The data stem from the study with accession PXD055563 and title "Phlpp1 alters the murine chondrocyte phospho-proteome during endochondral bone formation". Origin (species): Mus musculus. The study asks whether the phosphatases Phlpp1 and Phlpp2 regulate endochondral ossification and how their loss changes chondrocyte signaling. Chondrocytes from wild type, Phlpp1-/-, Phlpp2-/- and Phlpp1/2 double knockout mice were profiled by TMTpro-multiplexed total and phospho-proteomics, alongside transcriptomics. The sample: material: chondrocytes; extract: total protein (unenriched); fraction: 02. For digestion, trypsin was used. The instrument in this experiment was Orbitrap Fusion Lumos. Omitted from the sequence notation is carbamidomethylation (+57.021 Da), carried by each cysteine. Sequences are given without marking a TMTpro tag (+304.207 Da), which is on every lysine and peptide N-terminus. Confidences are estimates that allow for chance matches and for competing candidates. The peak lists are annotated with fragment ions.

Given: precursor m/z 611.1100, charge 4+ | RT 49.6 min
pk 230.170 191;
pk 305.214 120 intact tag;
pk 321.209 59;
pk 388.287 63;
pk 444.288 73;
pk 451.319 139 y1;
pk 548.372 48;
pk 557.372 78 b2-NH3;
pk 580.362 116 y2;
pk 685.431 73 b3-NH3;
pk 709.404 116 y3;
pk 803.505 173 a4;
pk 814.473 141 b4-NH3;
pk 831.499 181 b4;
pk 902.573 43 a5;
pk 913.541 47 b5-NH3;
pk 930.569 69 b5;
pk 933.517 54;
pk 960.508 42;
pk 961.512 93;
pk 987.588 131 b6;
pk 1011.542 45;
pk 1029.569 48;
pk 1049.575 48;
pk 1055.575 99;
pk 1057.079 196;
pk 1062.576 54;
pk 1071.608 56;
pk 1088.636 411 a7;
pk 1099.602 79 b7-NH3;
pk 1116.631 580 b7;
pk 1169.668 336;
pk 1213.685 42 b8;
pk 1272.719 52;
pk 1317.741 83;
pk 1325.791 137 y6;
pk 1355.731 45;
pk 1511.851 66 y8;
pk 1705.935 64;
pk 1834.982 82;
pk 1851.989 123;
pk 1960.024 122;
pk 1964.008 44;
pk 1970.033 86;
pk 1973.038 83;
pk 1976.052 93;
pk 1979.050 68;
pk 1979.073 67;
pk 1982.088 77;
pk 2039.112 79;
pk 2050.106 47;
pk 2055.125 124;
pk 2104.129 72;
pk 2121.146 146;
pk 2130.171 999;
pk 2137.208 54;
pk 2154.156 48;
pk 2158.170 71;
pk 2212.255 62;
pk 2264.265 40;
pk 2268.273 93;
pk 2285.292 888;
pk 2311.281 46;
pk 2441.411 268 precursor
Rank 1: RIQEVGEPSKEEK, almost certain, 99%
Modifications: only the fixed ones
Chemical formula: C88[13C]21H184N22[15N]6O33
Precursor mass error: +0.1 ppm
Matched intensity: 36%
Bonds covered: 8 of 12
Protein: Translocation protein SEC62 (Sec62, Q8BU14)
Location: 10-22
Precursor neutral mass: 2440.411 Da
Order taken from the database: R1-E4, S9-K10